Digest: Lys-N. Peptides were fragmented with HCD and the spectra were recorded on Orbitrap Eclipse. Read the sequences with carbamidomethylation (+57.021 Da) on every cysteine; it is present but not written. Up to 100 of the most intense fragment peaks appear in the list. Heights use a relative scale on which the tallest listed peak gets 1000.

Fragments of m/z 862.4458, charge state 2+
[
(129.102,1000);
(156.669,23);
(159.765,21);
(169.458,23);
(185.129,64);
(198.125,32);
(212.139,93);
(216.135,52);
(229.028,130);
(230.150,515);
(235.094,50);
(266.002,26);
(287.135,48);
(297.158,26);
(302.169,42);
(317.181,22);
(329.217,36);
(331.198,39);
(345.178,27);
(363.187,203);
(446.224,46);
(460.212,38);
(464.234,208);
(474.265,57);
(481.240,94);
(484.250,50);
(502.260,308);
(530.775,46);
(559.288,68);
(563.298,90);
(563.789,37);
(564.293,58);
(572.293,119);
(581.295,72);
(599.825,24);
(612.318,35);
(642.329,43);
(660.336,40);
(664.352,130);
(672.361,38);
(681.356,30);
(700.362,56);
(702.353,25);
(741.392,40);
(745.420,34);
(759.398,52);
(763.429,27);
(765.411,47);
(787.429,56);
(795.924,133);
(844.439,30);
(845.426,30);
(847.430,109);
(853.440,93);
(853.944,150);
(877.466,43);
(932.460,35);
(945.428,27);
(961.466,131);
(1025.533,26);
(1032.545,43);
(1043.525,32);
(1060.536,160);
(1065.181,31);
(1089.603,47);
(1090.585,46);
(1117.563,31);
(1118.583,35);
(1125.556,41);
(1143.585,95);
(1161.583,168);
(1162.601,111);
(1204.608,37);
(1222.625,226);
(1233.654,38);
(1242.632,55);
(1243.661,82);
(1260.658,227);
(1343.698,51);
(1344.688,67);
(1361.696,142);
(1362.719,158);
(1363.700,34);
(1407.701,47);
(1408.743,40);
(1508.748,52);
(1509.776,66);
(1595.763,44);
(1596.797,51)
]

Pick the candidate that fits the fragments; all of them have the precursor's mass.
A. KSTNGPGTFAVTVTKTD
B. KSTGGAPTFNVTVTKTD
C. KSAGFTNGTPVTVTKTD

Final answer: B, KSTGGAPTFNVTVTKTD. Matched b and y ions stand at 22 for A, 26 for B and 20 for C.

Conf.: confident
What each peak is: {"198.125": "b2-H2O", "212.139": "int(TK-H2O)", "216.135": "b2", "230.150": "int(TK)", "235.094": "y2", "287.135": "int(TGGA)", "302.169": "int(TVT)", "317.181": "b3", "329.217": "int(VTK)", "331.198": "int(TKT)", "345.178": "y3-H2O", "363.187": "y3", "446.224": "y4-H2O", "464.234": "y4", "474.265": "a6", "481.240": "b10++", "484.250": "b6-H2O", "502.260": "b6", "530.775": "b11++", "559.288": "int(PTFNV)", "563.298": "y5", "572.293": "b12-H2O++", "581.295": "b12++", "660.336": "int(PTFNVT)", "664.352": "y6", "672.361": "b14-H2O++", "681.356": "b14++", "700.362": "b8", "745.420": "y7-H2O", "763.429": "y7", "787.429": "b16-NH3++", "795.924": "b16++", "847.430": "b9", "853.440": "parent-H2O++", "853.944": "parent-NH3++", "877.466": "y8", "961.466": "b10", "1032.545": "a11", "1043.525": "b11-NH3", "1060.536": "b11", "1143.585": "b12-H2O", "1161.583": "b12", "1204.608": "y11-H2O", "1222.625": "y11", "1242.632": "b13-H2O", "1260.658": "b13", "1343.698": "b14-H2O", "1344.688": "b14-NH3", "1361.696": "b14", "1407.701": "y14", "1508.748": "y15", "1595.763": "y16"}